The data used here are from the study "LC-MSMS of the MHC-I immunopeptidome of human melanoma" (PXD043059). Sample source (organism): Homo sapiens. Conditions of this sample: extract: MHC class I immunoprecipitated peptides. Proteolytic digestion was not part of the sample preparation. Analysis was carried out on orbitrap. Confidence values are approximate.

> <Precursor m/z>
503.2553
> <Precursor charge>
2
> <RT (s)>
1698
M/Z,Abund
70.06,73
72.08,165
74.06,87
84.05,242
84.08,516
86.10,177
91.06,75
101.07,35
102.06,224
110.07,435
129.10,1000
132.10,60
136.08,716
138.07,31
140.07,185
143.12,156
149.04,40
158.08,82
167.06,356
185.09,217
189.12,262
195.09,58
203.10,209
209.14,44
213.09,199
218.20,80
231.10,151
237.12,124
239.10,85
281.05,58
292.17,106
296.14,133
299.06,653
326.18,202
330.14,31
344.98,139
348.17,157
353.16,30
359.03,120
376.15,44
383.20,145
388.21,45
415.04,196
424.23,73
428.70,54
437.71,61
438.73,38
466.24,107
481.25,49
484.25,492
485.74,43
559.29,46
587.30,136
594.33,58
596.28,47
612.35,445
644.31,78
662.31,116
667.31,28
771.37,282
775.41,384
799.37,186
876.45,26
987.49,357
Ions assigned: T immonium = 74.06, E-H2O immonium = 84.05, K-NH3 immonium = 84.08, L/I immonium = 86.10, a1 = 102.06, H immonium = 110.07, y1 = 132.10, Y immonium = 136.08, y2 = 189.12, int GH = 195.09, a2 = 203.10, b2-H2O = 213.09, b2 = 231.10, int YK = 292.17, int TGH = 296.14, y3 = 326.18, int TGHG = 353.16, b3-H2O = 376.15, y4 = 383.20, y7(2+) = 388.21, int KTGH = 424.23, b8-H2O(2+) = 428.70, b8(2+) = 437.71, y8(2+) = 438.73, y5-H2O = 466.24, y5 = 484.25, y6-H2O = 594.33, y6 = 612.35, b6-H2O = 662.31, y7 = 775.41, b7-H2O = 799.37
Candidates, best first:
#1 ETYKTGHGL: 0.99
Molecular formula: C44H68N12O15
Calculated mass: 1004.4927 Da
Error: +3.3 ppm
Intensity explained: 54%
Backbone bonds with an ion: 8 of 8
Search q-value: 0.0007
Species: Homo sapiens
Measured neutral mass: 1004.496 Da
Stretches of unproven order: none